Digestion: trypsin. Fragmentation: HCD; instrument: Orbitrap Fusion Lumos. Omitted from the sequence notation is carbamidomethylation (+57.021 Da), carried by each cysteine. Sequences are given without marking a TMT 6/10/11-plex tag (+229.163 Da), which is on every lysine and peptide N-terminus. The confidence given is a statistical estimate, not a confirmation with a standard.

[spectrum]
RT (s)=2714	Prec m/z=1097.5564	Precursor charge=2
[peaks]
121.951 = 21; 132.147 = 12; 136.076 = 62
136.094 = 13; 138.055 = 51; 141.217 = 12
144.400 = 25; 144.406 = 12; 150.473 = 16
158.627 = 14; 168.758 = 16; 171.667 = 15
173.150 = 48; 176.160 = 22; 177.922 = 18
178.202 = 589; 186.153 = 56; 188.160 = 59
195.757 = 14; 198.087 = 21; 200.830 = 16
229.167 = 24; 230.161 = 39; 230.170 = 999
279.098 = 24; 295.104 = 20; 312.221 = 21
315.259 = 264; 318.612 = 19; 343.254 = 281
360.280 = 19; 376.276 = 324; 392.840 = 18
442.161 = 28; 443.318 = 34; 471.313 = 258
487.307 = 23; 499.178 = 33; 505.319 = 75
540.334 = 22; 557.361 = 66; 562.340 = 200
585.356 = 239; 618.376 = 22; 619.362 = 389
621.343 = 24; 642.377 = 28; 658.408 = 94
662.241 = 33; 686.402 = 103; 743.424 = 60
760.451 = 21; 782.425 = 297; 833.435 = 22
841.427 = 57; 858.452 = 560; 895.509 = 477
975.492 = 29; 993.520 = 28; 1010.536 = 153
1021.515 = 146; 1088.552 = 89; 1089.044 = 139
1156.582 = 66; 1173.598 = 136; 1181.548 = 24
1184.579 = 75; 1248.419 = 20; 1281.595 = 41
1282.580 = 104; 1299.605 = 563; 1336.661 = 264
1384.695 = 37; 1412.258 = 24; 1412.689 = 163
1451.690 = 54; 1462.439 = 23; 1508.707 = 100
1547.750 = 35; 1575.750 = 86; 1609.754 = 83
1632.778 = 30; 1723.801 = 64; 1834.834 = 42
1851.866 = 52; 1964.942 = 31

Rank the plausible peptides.
IQNTGDYYDLYGGEK
P(correct): 0.99

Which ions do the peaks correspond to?
376.276 -> y1; 505.319 -> y2; 562.340 -> y3; 619.362 -> y4; 782.425 -> y5; 895.509 -> y6; 1010.536 -> y7; 1173.598 -> y8; 1336.661 -> y9; 1451.690 -> y10; 1508.707 -> y11; 1609.754 -> y12; 1723.801 -> y13; 1851.866 -> y14; 343.254 -> b1; 471.313 -> b2; 585.356 -> b3; 686.402 -> b4; 743.424 -> b5; 858.452 -> b6; 1021.515 -> b7; 1184.579 -> b8; 1299.605 -> b9; 1412.689 -> b10; 1575.750 -> b11; 1632.778 -> b12; 487.307 -> y2-H2O; 1156.582 -> y8-NH3; 1834.834 -> y14-NH3; 841.427 -> b6-NH3; 1281.595 -> b9-H2O; 1282.580 -> b9-NH3; 315.259 -> a1; 443.318 -> a2; 557.361 -> a3; 658.408 -> a4; 993.520 -> a7; 1384.695 -> a10; 1547.750 -> a11; 1088.552 -> precursor-H2O++; 1089.044 -> precursor-NH3++; 279.098 -> internal DY; 442.161 -> internal DYY; 136.076 -> Y immonium; 230.170 -> whole tag

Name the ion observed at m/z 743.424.
Ion: b5. m/z: 743.424. Corresponds to the first 5 residues (IQNTG), charge 1+.

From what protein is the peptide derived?
Tyrosine-protein phosphatase non-receptor type 11 (Ptpn11, P35235), residues 56 to 70.

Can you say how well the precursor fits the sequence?
Calculated m/z: 1097.5571; error: -0.6 ppm.

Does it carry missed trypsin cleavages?
Missed sites: 0.